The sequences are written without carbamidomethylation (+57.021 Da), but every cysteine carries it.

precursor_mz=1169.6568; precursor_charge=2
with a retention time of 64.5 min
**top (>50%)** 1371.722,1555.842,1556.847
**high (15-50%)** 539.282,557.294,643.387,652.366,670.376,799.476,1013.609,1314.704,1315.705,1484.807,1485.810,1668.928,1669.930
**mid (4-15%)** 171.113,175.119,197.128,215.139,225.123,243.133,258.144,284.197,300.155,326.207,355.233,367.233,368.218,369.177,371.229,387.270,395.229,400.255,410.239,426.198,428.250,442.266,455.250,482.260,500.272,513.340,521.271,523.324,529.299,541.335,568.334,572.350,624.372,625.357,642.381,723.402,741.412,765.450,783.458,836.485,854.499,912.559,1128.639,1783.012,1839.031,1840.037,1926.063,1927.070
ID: ELGLSGLIAIGGEDTLGVAGQLVR [firm, 99%]
Mods: none
Chemical formula: C102H176N28O34
Monoisotopic mass: 2337.2904 Da
Share of listed intensity explained: 85%
Bond coverage: 18 of 23
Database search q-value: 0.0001
Taxon: Coprothermobacter proteolyticus
Measured neutral mass: 2337.299 Da
Annotation:
* 171.113 = internal LG
* 175.119 = y1
* 215.139 = a2
* 225.123 = b2-H2O
* 243.133 = b2
* 258.144 = internal GLS
* 284.197 = internal LGL
* 300.155 = b3
* 355.233 = internal GLIA
* 371.229 = internal LGLS
* 387.270 = y3
* 395.229 = b4-H2O
* 482.260 = b5-H2O
* 500.272 = b5
* 529.299 = a6
* 539.282 = b6-H2O
* 557.294 = b6
* 572.350 = y5
* 642.381 = a7
* 643.387 = y6
* 652.366 = b7-H2O
* 670.376 = b7
* 765.450 = b8-H2O
* 783.458 = b8
* 799.476 = y8
* 836.485 = b9-H2O
* 854.499 = b9
* 912.559 = y9
* 1013.609 = y10
* 1128.639 = y11
* 1314.704 = y13
* 1315.705 = y13 M+1
* 1371.722 = y14
* 1484.807 = y15
* 1485.810 = y15 M+1
* 1555.842 = y16
* 1556.847 = y16 M+1
* 1668.928 = y17
* 1669.930 = y17 M+1
* 1839.031 = y19
* 1840.037 = y19 M+1
* 1926.063 = y20
* 1927.070 = y20 M+1

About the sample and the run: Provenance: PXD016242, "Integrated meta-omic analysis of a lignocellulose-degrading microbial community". Sample details: organism: SEM1b microbial consortium (Ruminiclostridium thermocellum, Coprothermobacter proteolyticus, Methanothermobacter thermautotrophicus and others); material: cells from culture; medium: spruce cellulose medium; time: 13 h. Digested with trypsin. These are HCD spectra acquired on Q Exactive.